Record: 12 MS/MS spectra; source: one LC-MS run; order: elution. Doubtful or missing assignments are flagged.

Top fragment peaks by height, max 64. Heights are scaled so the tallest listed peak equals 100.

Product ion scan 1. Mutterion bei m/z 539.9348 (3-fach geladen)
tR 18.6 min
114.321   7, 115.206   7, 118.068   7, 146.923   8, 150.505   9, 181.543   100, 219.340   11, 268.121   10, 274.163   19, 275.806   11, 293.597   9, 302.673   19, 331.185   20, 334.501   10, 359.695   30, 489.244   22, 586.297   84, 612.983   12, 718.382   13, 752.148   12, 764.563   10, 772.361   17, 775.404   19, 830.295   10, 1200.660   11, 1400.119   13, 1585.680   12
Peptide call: (tmtpro)-GQGGGGGAGEPGGAER (confidence 90%)
Peak labels:
  489.244 y5
  586.297 y6
  718.382 b6
  772.361 y8
  775.404 b7

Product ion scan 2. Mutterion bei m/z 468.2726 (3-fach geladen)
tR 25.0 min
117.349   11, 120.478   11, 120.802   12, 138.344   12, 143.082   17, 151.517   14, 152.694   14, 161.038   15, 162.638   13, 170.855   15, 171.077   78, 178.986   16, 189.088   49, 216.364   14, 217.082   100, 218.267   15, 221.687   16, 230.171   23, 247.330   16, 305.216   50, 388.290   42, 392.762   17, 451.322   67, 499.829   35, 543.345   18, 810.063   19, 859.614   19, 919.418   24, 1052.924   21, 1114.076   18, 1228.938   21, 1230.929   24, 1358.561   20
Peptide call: (ac)-SSESSK(tmtpro)K(tmtpro) (confidence 85%)
Peak labels:
  189.088 a2
  217.082 b2
  305.216 whole tag
  451.322 y1

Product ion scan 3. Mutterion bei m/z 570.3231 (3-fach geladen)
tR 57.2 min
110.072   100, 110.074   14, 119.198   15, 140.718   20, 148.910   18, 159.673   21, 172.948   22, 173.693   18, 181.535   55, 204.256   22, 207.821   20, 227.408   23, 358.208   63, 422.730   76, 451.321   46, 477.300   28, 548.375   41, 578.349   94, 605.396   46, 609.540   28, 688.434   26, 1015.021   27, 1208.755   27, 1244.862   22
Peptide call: (tmtpro)-ATTHEIM(ox)GPK(tmtpro) (confidence 99%)
Peak labels:
  110.072 imm. H
  358.208 b4(2+)
  422.730 b5(2+)
  451.321 y1
  477.300 b2
  548.375 y2
  578.349 b3
  605.396 y3
  688.434 y4-CH4SO

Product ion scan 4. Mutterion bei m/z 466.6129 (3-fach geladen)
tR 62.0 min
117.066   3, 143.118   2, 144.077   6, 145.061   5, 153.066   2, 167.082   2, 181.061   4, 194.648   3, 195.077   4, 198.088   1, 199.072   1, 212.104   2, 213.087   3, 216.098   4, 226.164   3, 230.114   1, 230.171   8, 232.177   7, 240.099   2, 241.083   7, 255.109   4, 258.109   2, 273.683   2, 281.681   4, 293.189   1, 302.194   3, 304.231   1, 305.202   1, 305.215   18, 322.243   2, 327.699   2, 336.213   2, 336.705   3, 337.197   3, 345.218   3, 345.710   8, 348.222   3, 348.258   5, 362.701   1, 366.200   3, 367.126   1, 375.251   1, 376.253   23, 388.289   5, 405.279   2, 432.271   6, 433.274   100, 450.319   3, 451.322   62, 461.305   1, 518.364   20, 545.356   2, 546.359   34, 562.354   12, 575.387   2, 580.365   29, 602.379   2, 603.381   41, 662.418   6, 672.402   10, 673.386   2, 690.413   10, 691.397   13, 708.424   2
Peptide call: (tmtpro)-AGLGSQEK(tmtpro) (confidence 99%)
Peak labels:
  117.066 int. GS-CO
  145.061 int. GS
  198.088 int. SQ-H2O
  216.098 int. SQ
  226.164 y1(2+)
  230.114 int. QE-CO
  240.099 int. QE-H2O
  258.109 int. QE
  281.681 y2-H2O(2+)
  305.215 whole tag
  345.710 y3-H2O(2+)
  348.258 a1
  376.253 b1
  405.279 a2
  433.274 b2
  451.322 y1
  518.364 a3
  546.359 b3
  562.354 y2-H2O
  575.387 a4
  580.365 y2
  603.381 b4
  662.418 a5
  672.402 b5-H2O
  690.413 b5
  691.397 y3-NH3
  708.424 y3

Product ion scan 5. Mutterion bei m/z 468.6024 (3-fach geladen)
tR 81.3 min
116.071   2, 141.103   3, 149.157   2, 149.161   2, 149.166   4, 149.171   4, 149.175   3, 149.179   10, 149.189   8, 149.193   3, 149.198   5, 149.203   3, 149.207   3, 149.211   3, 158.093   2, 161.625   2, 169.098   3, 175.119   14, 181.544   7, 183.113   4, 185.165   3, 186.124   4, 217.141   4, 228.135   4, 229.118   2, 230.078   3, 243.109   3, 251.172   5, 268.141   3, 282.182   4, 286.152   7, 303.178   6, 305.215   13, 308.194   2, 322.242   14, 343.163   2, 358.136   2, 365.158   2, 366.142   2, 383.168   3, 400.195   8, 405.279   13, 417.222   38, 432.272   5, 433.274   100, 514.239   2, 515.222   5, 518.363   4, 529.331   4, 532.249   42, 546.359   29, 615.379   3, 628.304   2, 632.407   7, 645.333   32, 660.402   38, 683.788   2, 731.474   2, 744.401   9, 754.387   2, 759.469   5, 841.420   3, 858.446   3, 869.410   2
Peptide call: (tmtpro)-QLNVIDNQR (confidence 99%)
Peak labels:
  158.093 y1-NH3
  175.119 y1
  228.135 int. LN
  229.118 int. ID
  230.078 int. DN
  243.109 int. NQ
  286.152 y2-NH3
  303.178 y2
  305.215 whole tag
  343.163 int. IDN
  358.136 int. DNQ
  400.195 y3-NH3
  405.279 a1
  417.222 y3
  433.274 b1
  514.239 y4-H2O
  515.222 y4-NH3
  518.363 a2
  529.331 b2-NH3
  532.249 y4
  546.359 b2
  628.304 y5-NH3
  632.407 a3
  645.333 y5
  660.402 b3
  731.474 a4
  744.401 y6
  759.469 b4
  841.420 y7-NH3
  858.446 y7

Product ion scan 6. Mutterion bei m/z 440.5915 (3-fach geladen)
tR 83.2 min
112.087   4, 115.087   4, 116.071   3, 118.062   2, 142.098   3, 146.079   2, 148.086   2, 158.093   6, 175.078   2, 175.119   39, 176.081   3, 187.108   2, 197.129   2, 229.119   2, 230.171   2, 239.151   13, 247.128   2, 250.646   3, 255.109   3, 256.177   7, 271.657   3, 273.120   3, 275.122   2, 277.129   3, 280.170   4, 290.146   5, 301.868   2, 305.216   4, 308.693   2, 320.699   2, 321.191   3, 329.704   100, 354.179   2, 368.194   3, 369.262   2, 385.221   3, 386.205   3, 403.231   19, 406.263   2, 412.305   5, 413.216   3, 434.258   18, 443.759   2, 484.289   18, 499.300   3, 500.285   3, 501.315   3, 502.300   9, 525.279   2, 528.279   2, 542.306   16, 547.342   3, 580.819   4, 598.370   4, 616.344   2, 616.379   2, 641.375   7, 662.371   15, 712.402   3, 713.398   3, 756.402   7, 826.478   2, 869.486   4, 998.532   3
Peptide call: (tmtpro)-EIDVRLDR (confidence 65%); else (tmtpro)-EIDVRIDR (confidence 30%)
The I/L forms fit the peaks equally well.
Peak labels, taking the likeliest candidate:
  112.087 imm. R-NH3
  158.093 y1-NH3
  175.119 y1
  229.119 int. ID
  256.177 int. VR
  271.657 y4-NH3(2+)
  273.120 y2-NH3
  280.170 y4(2+)
  290.146 y2
  305.216 whole tag
  320.699 y5-H2O(2+)
  321.191 y5-NH3(2+)
  329.704 y5(2+)
  369.262 int. VRL
  385.221 y3-H2O
  386.205 y3-NH3
  403.231 y3
  406.263 a1
  434.258 b1
  443.759 y7(2+)
  484.289 int. IDVR
  542.306 y4-NH3
  547.342 b2
  641.375 y5-NH3
  662.371 b3
  756.402 y6-NH3
  869.486 y7-NH3

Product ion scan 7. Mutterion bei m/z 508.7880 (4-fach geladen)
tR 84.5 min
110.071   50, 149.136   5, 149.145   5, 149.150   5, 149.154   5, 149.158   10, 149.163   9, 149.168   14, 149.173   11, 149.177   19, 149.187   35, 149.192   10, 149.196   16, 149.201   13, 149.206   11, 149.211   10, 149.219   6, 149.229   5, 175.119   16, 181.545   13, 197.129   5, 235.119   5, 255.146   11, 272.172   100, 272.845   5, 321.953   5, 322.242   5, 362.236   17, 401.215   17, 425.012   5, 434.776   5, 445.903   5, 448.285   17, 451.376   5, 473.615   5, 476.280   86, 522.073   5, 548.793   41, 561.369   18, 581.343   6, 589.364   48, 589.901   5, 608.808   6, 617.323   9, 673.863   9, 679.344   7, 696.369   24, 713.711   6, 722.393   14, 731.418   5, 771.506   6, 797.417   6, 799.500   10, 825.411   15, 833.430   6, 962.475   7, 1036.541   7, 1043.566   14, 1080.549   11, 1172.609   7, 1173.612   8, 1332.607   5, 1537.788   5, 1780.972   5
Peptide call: (tmtpro)-GNLPLHPVRVEDEPR (confidence 99%)
Peak labels:
  110.071 imm. H
  175.119 y1
  197.129 int. PV
  235.119 int. HP
  255.146 y2-NH3
  272.172 y2
  362.236 b1
  401.215 y3
  448.285 a2
  476.280 b2
  548.793 y9(2+)
  561.369 a3
  581.343 int. PVRVE
  589.364 b3
  608.808 y10-NH3(2+)
  617.323 y10(2+)
  673.863 y11(2+)
  696.369 int. PVRVED
  722.393 y12(2+)
  771.506 a5
  799.500 b5

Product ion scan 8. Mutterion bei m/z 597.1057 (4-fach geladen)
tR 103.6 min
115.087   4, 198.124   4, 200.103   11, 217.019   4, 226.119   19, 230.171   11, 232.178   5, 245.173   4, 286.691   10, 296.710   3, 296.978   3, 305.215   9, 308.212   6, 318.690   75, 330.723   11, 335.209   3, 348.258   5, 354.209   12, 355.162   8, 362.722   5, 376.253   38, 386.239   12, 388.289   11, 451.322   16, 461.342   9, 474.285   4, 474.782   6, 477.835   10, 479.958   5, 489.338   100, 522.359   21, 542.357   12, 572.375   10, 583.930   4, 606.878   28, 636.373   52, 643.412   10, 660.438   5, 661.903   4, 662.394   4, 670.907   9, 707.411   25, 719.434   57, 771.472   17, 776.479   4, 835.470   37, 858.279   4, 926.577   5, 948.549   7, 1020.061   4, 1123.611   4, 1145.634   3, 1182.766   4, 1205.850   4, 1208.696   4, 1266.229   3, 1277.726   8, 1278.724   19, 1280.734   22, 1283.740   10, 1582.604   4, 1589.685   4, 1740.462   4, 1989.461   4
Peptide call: (tmtpro)-AIM(ox)AQLPQEEK(tmtpro)AK(tmtpro) (confidence 99%)
Peak labels:
  198.124 int. PQ-CO
  200.103 int. AQ
  226.119 int. PQ
  305.215 whole tag
  348.258 a1
  355.162 int. PQE
  376.253 b1
  451.322 y1
  461.342 a2
  477.835 y3(2+)
  479.958 y7(3+)
  489.338 b2
  522.359 y2
  542.357 y4(2+)
  572.375 b3-CH4SO
  606.878 y5(2+)
  636.373 b3
  643.412 b4-CH4SO
  661.903 y6-H2O(2+)
  662.394 y6-NH3(2+)
  670.907 y6(2+)
  707.411 b4
  719.434 y7(2+)
  771.472 b5-CH4SO
  835.470 b5
  948.549 b6

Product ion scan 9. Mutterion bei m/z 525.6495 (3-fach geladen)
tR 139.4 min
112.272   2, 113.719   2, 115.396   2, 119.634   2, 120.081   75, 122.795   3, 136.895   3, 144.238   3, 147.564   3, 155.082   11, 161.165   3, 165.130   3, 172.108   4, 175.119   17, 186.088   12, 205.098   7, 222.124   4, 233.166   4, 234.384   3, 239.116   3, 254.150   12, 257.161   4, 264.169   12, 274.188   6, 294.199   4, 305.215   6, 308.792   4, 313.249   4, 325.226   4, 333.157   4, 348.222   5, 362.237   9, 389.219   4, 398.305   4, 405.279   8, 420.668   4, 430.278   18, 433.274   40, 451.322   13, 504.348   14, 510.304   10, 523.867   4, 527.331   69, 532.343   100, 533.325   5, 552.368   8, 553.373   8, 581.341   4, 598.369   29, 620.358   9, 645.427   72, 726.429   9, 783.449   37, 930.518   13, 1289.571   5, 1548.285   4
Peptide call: (tmtpro)-GAVLFGQAPGVVR (confidence 99%)
Peak labels:
  120.081 imm. F
  155.082 int. PG
  175.119 y1
  186.088 int. GQ
  205.098 int. FG
  254.150 int. PGV
  257.161 y2-NH3
  264.169 y5(2+)
  274.188 y2
  305.215 whole tag
  333.157 int. FGQ
  362.237 b1
  405.279 a2
  430.278 y4
  433.274 b2
  504.348 a3
  510.304 y5-NH3
  527.331 y5
  532.343 b3
  581.341 y6-NH3
  598.369 y6
  645.427 b4
  726.429 y7
  783.449 y8
  930.518 y9

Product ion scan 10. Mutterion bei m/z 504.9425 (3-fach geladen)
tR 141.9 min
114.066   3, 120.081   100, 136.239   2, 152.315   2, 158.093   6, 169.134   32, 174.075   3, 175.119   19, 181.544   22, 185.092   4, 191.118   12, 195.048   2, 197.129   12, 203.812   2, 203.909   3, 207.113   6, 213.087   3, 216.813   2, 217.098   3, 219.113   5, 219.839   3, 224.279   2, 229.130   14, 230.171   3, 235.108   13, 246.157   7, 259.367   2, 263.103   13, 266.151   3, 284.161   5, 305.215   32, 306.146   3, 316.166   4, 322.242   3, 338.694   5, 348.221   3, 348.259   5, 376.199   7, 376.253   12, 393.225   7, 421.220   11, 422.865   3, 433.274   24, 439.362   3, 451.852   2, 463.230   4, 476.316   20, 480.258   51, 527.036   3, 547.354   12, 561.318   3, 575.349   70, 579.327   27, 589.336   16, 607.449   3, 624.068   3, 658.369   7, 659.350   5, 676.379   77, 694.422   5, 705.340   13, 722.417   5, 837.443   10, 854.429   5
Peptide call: (tmtpro)-AGAAFDPVSFAR (confidence 99%)
Peak labels:
  120.081 imm. F
  158.093 y1-NH3
  169.134 int. PV-CO
  175.119 y1
  185.092 int. DP-CO
  191.118 int. AF-CO
  197.129 int. PV
  207.113 int. SF-CO
  213.087 int. DP
  217.098 int. SF-H2O
  219.113 int. AF
  229.130 y2-NH3
  235.108 int. SF
  246.157 y2
  263.103 int. FD
  266.151 int. PVS-H2O
  284.161 int. PVS
  305.215 whole tag
  306.146 int. SFA
  338.694 y6(2+)
  348.259 a1
  376.199 y3-NH3
  376.253 b1
  393.225 y3
  433.274 b2
  463.230 y4-NH3
  476.316 a3
  480.258 y4
  547.354 a4
  561.318 y5-H2O
  575.349 b4
  579.327 y5
  658.369 y6-H2O
  659.350 y6-NH3
  676.379 y6
  694.422 a5
  722.417 b5
  837.443 b6

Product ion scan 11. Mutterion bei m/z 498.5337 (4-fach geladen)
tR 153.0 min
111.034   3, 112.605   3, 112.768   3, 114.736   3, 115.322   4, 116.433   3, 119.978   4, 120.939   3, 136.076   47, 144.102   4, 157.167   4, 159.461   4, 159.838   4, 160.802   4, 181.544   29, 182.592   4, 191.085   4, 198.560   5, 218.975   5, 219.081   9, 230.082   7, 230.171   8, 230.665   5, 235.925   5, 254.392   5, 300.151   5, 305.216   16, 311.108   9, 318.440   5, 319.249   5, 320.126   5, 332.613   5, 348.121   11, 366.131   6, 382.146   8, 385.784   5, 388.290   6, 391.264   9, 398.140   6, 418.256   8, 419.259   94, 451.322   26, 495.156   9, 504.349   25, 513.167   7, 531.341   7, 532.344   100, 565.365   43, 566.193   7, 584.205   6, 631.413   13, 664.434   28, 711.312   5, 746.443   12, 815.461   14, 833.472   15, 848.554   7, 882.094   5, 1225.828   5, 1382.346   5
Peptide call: (tmtpro)-NLVDSYM(ox)AIVNK(tmtpro) (confidence 99%)
Peak labels:
  136.076 imm. Y
  191.085 int. M(ox)A-CO
  219.081 int. M(ox)A
  305.216 whole tag
  311.108 int. YM(ox)
  348.121 int. DSY-H2O
  366.131 int. DSY
  382.146 int. YM(ox)A
  391.264 a1
  398.140 int. SYM(ox)
  419.259 b1
  451.322 y1
  504.349 a2
  513.167 int. DSYM(ox)
  532.344 b2
  565.365 y2
  631.413 b3
  664.434 y3
  746.443 b4
  815.461 b5-H2O
  833.472 b5
  848.554 y5

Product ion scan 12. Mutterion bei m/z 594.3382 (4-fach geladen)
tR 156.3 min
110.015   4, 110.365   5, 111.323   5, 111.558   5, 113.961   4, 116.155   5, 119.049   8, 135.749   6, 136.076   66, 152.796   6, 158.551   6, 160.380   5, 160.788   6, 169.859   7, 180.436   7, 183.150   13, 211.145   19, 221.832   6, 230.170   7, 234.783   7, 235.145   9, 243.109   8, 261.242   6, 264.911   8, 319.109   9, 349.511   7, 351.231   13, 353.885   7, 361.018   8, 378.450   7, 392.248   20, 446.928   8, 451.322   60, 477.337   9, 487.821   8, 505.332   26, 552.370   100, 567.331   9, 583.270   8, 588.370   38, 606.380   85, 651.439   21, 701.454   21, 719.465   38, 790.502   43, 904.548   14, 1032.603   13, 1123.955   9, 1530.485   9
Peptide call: (tmtpro)-SITIANQTNCPLYVTK(tmtpro) (confidence 99%)
Peak labels:
  136.076 imm. Y
  183.150 int. PL-CO
  211.145 int. PL
  243.109 int. NQ
  319.109 int. TNC
  392.248 b1
  451.322 y1
  477.337 a2
  505.332 b2
  552.370 y2
  588.370 b3-H2O
  606.380 b3
  651.439 y3
  701.454 b4-H2O
  719.465 b4
  790.502 b5
  904.548 b6
  1032.603 b7

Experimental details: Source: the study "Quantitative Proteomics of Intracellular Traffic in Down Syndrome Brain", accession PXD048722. The sample was obtained from Mus musculus. The study asks whether chronic fluoxetine treatment in young adulthood changes the synaptic proteome of the cerebral cortex in the Ts65Dn Down syndrome mouse model compared with euploid littermates. Male trisomic and euploid mice received fluoxetine or water from 28 to 88 days of age (4 per group), and synaptic fractions were compared by multiplexed quantitative proteomics. Sample details: strain: Ts65Dn x B6C3F1 offspring; material: cerebral cortex synaptic fraction; extract: Triton-insoluble synaptic fraction. The enzyme used for digestion was trypsin. The mass spectrometer used for acquisition was Orbitrap Fusion.